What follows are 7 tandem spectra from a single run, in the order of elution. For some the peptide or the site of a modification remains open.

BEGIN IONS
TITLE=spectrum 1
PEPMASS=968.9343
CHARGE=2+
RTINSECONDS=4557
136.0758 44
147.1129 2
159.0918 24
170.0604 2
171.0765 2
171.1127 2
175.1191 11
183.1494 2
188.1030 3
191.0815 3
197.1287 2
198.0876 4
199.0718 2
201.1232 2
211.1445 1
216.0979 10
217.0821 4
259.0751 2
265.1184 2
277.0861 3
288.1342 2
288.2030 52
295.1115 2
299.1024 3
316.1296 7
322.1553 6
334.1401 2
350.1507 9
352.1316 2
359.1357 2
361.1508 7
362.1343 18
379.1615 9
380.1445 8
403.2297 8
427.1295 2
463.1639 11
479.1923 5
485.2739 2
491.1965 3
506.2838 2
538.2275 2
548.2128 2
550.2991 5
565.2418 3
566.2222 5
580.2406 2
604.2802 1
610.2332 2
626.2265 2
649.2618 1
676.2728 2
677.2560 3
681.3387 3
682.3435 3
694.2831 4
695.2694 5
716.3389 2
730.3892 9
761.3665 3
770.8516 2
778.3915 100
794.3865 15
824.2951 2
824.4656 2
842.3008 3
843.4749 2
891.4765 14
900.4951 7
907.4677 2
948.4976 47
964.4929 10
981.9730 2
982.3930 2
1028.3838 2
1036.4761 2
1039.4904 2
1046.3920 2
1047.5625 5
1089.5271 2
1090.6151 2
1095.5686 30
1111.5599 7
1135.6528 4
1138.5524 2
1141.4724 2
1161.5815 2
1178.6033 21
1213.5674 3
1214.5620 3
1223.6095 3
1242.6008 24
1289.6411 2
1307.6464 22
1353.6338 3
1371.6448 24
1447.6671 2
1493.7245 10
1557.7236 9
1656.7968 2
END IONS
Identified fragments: y1 = 175.12, y2 = 288.20, y3 = 403.23, y4 = 550.30, y5 = 681.34, y6 = 778.39, y7 = 891.48, y8 = 948.50, y9 = 1095.57, y10 = 1242.60, y11 = 1371.64, y12 = 1557.72, b2 = 217.08, b3 = 380.14, b4 = 566.22, b5 = 695.27, b6 = 842.30, b8 = 1046.39, y6-NH3 = 761.37, y10-CH4SO = 1178.60, y11-CH4SO = 1307.65, y11-H2O = 1353.63, y12-CH4SO = 1493.72, y12-NH3^2 = 770.85, y13-CH4SO = 1656.80, b2-H2O = 199.07, b3-H2O = 362.13, b4-H2O = 548.21, b5-H2O = 677.26, b6-H2O = 824.30, b8-CH4SO = 982.39, b8-H2O = 1028.38, b9-H2O = 1141.47, a4 = 538.23, int. GL = 171.11, int. LP-CO = 183.15, int. LP = 211.14, int. EM[+15.9949]-H2O = 259.08, int. TY = 265.12, int. EM[+15.9949] = 277.09, int. WE-CO = 288.13, int. M[+15.9949]F = 295.11, int. WE = 316.13, int. YW-CO = 322.16, int. YW = 350.15, int. M[+15.9949]FG = 352.13, int. WEM[+15.9949] = 463.16, int. YWE = 479.19, int. PMFD = 491.20, int. TYWE = 580.24, int. PMFDL = 604.28, int. WEM[+15.9949]F = 610.23, int. YWEM[+15.9949] = 626.23, immonium Y = 136.08, immonium W = 159.09
Peptide: N[+0.9840]TYWEM[+15.9949]FGLPMFDLR
Posterior probability: 95%

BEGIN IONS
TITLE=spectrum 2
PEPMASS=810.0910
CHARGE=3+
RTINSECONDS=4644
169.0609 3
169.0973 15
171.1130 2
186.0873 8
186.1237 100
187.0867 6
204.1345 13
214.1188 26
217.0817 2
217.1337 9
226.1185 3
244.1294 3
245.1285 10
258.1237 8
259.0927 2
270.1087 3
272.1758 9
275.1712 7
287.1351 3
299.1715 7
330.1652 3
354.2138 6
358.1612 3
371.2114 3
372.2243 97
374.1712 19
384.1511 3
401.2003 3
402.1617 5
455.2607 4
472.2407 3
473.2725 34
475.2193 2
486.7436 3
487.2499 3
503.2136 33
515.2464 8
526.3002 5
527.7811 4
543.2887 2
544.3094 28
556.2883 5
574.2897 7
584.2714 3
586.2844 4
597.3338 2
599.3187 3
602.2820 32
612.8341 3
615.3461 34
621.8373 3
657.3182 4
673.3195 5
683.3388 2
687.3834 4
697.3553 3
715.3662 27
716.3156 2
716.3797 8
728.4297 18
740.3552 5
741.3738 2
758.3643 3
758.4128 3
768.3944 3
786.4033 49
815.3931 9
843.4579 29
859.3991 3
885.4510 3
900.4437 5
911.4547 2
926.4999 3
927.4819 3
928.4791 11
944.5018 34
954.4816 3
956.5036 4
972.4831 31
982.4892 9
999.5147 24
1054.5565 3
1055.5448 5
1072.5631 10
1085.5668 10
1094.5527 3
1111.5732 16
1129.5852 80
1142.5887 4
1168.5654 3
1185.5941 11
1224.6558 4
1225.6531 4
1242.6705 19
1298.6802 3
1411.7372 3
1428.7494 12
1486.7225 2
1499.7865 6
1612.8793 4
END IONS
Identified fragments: y2 = 204.13, y3 = 275.17, y4 = 372.22, y5 = 473.27, y6 = 544.31, y7 = 615.35, y8 = 728.43, y9 = 843.46, y10 = 944.50, y11 = 1072.56, y12 = 1129.59, y13 = 1242.67, y13^2 = 621.84, y14 = 1428.75, y15 = 1499.79, y16 = 1612.88, b2 = 214.12, b7 = 815.39, b8 = 928.48, b9 = 999.51, b10 = 1185.59, b11 = 1298.68, y4-H2O = 354.21, y5-H2O = 455.26, y6-H2O = 526.30, y7-H2O = 597.33, y7-H2O^2 = 299.17, y10-H2O = 926.50, y10-NH3 = 927.48, y11-H2O = 1054.56, y11-NH3 = 1055.54, y11-H2O^2 = 527.78, y12-H2O = 1111.57, y12-H2O^2 = 556.29, y13-H2O = 1224.66, y13-NH3 = 1225.65, y13-H2O^2 = 612.83, b8-NH3 = 911.45, b9-NH3 = 982.49, b10-NH3 = 1168.57, a2 = 186.12, int. PA = 169.10, int. IG = 171.11, int. GQ = 186.09, int. TD = 217.08, int. PF-CO = 217.13, int. PAG = 226.12, int. AAT = 244.13, int. PF = 245.13, int. AW = 258.12, int. EE = 259.09, int. GQT = 287.14, int. TDL = 330.17, int. EEV = 358.16, int. PFE = 374.17, int. TDLA = 401.20, int. GQTD = 402.16, int. PFEE = 503.21, int. PFEEV = 602.28, int. PFEEVL = 715.37
Peptide: NVPFEEVLAWIGQTDLAATPAGK at M+1
Posterior probability: 99%

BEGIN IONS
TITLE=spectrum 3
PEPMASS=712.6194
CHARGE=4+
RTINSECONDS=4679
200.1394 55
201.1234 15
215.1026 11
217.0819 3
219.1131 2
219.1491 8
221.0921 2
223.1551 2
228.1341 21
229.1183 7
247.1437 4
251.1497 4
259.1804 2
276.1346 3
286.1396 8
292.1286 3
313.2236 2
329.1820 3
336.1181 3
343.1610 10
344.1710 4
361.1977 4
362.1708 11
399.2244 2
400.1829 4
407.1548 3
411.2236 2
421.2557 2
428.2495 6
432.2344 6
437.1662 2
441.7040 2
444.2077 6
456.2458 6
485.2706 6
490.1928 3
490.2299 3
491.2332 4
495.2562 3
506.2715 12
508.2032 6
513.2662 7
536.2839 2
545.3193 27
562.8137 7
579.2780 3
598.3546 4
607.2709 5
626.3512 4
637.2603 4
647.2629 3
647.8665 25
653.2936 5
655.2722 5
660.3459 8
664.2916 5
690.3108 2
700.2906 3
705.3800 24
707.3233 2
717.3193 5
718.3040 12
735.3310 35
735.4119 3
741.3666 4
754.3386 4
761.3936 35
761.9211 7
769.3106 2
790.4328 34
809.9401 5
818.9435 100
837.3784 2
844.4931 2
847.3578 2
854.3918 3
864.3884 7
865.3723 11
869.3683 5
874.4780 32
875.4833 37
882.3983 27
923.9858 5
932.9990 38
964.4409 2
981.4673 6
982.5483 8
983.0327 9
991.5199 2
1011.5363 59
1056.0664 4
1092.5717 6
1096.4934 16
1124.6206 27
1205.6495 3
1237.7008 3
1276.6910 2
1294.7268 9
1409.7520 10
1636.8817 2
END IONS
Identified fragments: y2 = 361.20, y3 = 432.23, y4 = 545.32, y5 = 660.35, y6 = 761.39, y7 = 874.48, y8 = 1011.54, y8^2 = 506.27, y9 = 1124.62, y9^2 = 562.81, y10 = 1237.70, y11 = 1294.73, y11^2 = 647.87, y12 = 1409.75, y12^2 = 705.38, y13^2 = 761.92, y14^2 = 790.43, y15 = 1636.88, y15^2 = 818.94, y16^2 = 875.48, y17^2 = 933.00, y19^2 = 1056.07, b2 = 228.13, b3 = 329.18, b4 = 444.21, b5 = 607.27, b6 = 664.29, b7 = 735.33, b8 = 882.40, b9 = 981.47, b10 = 1096.49, y2-NH3 = 344.17, y15-H2O^2 = 809.94, y17-H2O^2 = 923.99, b6-NH3 = 647.26, b7-H2O = 717.32, b7-NH3 = 718.30, b8-H2O = 864.39, b8-NH3 = 865.37, b9-NH3 = 964.44, a2 = 200.14, a5 = 579.28, int. DL-CO = 201.12, int. VD = 215.10, int. TD = 217.08, int. AF = 219.11, int. FV-CO = 219.15, int. YG = 221.09, int. LH-CO = 223.16, int. DL = 229.12, int. FV = 247.14, int. LH = 251.15, int. GAF = 276.13, int. DLG = 286.14, int. YGA = 292.13, int. DYG = 336.12, int. DLGG = 343.16, int. FVD = 362.17, int. IDGL = 399.22, int. DYGA = 407.15, int. GLLH = 421.26, int. TDYG = 437.17
Peptide: NITDYGAFVDLGGIDGLLHITDLAWR at M+2
Posterior probability: 99%

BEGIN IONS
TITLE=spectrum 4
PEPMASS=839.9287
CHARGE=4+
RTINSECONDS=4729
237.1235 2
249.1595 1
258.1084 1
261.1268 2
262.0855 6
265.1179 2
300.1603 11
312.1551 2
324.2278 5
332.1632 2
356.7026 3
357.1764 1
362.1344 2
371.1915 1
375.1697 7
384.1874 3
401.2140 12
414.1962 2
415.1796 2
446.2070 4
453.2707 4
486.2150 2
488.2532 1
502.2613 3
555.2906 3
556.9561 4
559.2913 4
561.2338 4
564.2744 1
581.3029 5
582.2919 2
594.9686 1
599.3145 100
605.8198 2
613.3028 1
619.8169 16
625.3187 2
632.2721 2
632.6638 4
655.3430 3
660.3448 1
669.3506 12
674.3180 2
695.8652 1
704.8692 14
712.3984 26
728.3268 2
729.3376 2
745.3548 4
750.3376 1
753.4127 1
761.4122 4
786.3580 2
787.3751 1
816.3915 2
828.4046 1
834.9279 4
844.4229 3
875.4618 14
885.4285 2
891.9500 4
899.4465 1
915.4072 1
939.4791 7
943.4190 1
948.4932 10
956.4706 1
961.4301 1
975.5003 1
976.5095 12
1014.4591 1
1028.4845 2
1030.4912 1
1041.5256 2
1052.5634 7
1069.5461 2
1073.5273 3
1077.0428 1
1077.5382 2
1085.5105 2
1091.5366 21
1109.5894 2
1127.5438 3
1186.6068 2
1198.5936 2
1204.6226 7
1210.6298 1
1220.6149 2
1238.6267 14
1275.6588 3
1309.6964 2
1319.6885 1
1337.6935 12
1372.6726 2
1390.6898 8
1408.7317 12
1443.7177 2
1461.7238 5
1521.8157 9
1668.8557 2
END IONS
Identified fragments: y3 = 401.21, y4 = 502.26, y5 = 599.31, y5^2 = 300.16, y6 = 712.40, y6^2 = 356.70, y7 = 875.46, y8 = 976.51, y9 = 1091.54, y10 = 1204.62, y11 = 1275.66, y12 = 1390.69, y13 = 1461.72, b3 = 324.23, b4 = 453.27, b6 = 625.32, b7 = 753.41, b9 = 939.48, b10 = 1052.56, b11 = 1109.59, b11^2 = 555.29, b12 = 1238.63, b12^2 = 619.82, b13 = 1337.69, b13^2 = 669.35, b14 = 1408.73, b14^2 = 704.87, b15 = 1521.82, b15^2 = 761.41, b16 = 1668.86, b16^2 = 834.93, b17^2 = 891.95, b18^2 = 948.49, b20^2 = 1041.53, b21^2 = 1077.04, y3-NH3 = 384.19, y5-H2O = 581.30, y5-NH3 = 582.29, y9-H2O = 1073.53, y10-H2O = 1186.61, y12-H2O = 1372.67, y13-H2O = 1443.72, b12-H2O = 1220.61, b13-H2O = 1319.69, b13-H2O^2 = 660.34, b14-H2O^2 = 695.87, b19-NH3^2 = 975.50, a12 = 1210.63, a13 = 1309.70, int. TY-CO = 237.12, int. ADA = 258.11, int. IM[+15.9949] = 261.13, int. M[+15.9949]N = 262.09, int. TY = 265.12, int. AIM[+15.9949] = 332.16, int. GELG = 357.18, int. ALEG = 371.19, int. IM[+15.9949]N = 375.17, int. NLAD = 414.20, int. LEGD = 415.18, int. AIM[+15.9949]N = 446.21, int. IM[+15.9949]NL = 488.25, b21^2 isotope = 1077.54
Peptide: [+26.0157]-LALEGDKGELGEVAIM[+15.9949]NLADALDTYIPTPER
Posterior probability: 30%

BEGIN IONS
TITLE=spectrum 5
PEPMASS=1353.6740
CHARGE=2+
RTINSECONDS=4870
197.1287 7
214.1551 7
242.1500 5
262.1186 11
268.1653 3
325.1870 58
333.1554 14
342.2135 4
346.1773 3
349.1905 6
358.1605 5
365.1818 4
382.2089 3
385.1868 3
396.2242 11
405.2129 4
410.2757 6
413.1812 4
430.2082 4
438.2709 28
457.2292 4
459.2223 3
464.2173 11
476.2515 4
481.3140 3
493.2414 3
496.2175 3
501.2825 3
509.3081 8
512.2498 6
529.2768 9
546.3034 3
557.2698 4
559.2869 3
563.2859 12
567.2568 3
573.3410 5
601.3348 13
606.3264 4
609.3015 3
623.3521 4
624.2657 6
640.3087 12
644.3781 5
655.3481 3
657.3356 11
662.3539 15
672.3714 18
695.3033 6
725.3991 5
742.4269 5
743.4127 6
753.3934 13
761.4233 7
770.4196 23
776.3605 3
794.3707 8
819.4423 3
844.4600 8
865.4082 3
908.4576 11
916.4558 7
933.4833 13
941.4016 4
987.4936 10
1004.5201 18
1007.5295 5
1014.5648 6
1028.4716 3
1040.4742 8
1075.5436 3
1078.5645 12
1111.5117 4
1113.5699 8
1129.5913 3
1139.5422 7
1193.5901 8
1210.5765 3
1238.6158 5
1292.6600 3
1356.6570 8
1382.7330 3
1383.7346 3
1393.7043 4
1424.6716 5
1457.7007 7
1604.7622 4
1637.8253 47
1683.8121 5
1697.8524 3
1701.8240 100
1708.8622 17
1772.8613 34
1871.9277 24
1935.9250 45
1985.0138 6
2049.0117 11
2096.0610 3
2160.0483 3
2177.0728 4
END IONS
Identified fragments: y3 = 349.19, y4 = 464.22, y5 = 563.29, y6 = 662.35, y7 = 761.42, y8 = 908.46, y9 = 1007.53, y10 = 1078.56, y11 = 1193.59, y12 = 1356.66, y13 = 1457.70, y14 = 1604.76, y15 = 1701.82, y16 = 1772.86, y17 = 1935.93, y18 = 2049.01, y19 = 2177.07, b2 = 262.12, b3 = 333.16, b4 = 430.21, b5 = 529.28, b6 = 657.34, b7 = 770.42, b8 = 933.48, b9 = 1004.52, y7-H2O = 743.41, y8-CH4SO = 844.46, y10-CH4SO = 1014.56, y11-CH4SO = 1129.59, y12-CH4SO = 1292.66, y13-CH4SO = 1393.70, y14-NH3^2 = 794.37, y15-CH4SO = 1637.83, y15-H2O = 1683.81, y16-CH4SO = 1708.86, y17-CH4SO = 1871.93, y18-CH4SO = 1985.01, y19-NH3 = 2160.05, b4-NH3 = 413.18, b5-NH3 = 512.25, b6-NH3 = 640.31, b7-NH3 = 753.39, b8-NH3 = 916.46, b9-NH3 = 987.49, a5 = 501.28, a7 = 742.43, int. PV = 197.13, int. QI-CO = 214.16, int. QI = 242.15, int. APV = 268.17, int. PVQ = 325.19, int. PFT = 346.18, int. NAPV = 382.21, int. APVQ = 396.22, int. QIY = 405.21, int. PVQI = 438.27, int. QIYA = 476.25, int. PVQIY = 601.33, int. PFTYD = 624.27, int. PVQIYA = 672.37, int. PFTYDA = 695.30
Peptide: FNAPVQIYAPFTYDAVM[+15.9949]VVVDAMK at M+1
Posterior probability: 99%

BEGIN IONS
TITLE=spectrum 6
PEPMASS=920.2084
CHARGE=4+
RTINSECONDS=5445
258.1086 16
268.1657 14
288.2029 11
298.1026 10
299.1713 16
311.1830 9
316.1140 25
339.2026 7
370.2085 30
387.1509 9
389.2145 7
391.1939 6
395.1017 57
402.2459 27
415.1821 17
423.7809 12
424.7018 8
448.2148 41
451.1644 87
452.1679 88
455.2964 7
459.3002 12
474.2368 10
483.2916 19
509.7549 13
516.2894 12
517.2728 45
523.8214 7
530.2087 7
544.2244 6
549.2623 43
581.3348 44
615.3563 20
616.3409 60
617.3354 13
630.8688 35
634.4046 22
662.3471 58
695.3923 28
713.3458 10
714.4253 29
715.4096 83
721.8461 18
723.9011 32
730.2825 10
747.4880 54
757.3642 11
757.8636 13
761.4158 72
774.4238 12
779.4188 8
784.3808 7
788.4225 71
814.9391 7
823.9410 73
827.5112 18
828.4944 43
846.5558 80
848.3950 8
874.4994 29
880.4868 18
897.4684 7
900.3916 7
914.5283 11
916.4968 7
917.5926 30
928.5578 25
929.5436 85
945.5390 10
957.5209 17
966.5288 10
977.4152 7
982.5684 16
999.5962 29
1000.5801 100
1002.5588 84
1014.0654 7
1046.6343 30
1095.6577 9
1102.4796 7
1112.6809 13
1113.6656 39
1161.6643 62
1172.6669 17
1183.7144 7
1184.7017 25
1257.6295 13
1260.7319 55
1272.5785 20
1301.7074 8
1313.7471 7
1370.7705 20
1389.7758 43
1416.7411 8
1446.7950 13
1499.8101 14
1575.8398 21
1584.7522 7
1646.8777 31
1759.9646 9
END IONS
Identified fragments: y3 = 391.19, y4 = 448.21, y5 = 549.26, y6 = 662.35, y7 = 761.42, y8 = 874.50, y9 = 945.54, y10 = 1002.56, y12 = 1172.67, y13 = 1301.71, y14 = 1416.74, b3 = 299.17, b4 = 370.21, b5 = 483.29, b7 = 713.35, b8 = 784.38, b9 = 897.47, b12 = 1272.58, b16 = 1584.75, a5 = 455.30
Peptide: ALNALN[+0.9840]DALMDELGAALTAFDQDEGIGAIVITGSER at M+2
Posterior probability: 90%

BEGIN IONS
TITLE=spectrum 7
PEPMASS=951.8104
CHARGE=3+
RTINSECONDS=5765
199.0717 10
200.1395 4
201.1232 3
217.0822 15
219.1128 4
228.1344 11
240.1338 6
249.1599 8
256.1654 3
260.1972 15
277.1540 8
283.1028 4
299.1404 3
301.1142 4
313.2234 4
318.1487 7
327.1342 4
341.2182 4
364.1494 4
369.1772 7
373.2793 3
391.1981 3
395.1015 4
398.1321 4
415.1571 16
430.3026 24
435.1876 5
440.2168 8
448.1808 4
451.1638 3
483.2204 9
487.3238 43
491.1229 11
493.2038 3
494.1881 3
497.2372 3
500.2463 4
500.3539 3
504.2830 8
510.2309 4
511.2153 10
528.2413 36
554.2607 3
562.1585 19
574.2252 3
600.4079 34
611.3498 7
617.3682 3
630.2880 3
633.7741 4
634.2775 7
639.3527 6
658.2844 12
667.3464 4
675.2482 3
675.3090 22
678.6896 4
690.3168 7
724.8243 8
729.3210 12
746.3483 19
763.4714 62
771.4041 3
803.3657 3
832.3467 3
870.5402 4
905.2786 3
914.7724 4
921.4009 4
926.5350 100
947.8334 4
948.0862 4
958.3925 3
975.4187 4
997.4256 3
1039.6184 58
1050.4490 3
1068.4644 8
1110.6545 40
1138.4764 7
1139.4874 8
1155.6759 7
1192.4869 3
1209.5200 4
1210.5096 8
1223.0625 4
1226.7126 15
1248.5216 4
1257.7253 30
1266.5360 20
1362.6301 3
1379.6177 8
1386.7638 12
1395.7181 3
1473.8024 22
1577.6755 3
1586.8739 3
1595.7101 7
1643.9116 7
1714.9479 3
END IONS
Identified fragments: y2 = 260.20, y3 = 373.28, y4 = 430.30, y5 = 487.32, y6 = 600.41, y7 = 763.47, y8 = 926.54, y9 = 1039.62, y10 = 1110.65, y11 = 1257.73, y12 = 1386.76, y13 = 1473.80, y14 = 1586.87, y15 = 1643.91, y16 = 1714.95, b3 = 301.11, b4 = 415.16, b5 = 528.24, b6 = 675.31, b7 = 746.35, b8 = 803.37, b10 = 975.42, b11 = 1138.48, b12 = 1209.52, b13 = 1266.54, b14 = 1379.62, b16 = 1595.71, b3-H2O = 283.10, b4-NH3 = 398.13, b5-H2O = 510.23, b5-NH3 = 511.22, b6-NH3 = 658.28, b7-NH3 = 729.32, b10-NH3 = 958.39, b12-NH3 = 1192.49, b13-H2O = 1248.52, b16-H2O = 1577.68, a5 = 500.25, int. SE-H2O = 199.07, int. NL-CO = 200.14, int. LS = 201.12, int. SE = 217.08, int. FA = 219.11, int. NL = 228.13, int. LY-CO = 249.16, int. LY = 277.15, int. YY-CO = 299.14, int. YY = 327.13, int. IGGI = 341.22, int. SEF = 364.15, int. YIGG = 391.20, int. SEFA = 435.19, int. LYY = 440.22, int. YYIG = 497.24, b11 isotope = 1139.49
Peptide: DGQNLFAGN[+0.9840]GYAGLSEFALYYIGGIIK at M+1
Posterior probability: 90%

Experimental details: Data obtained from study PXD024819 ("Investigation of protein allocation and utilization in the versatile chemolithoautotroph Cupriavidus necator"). The origin of the sample is Cupriavidus necator H16. Experimental condition: strain: H16 (DSM 428); genome: GCA_000009285.2; material: whole cells; setting: chemostat steady state; medium: minimal medium, ammonium limitation (fructose carbon source); dilution rate: 0.25 per hour. Peptides were generated by digestion with trypsin. Mass spectrometer Q Exactive HF, fragmentation HCD.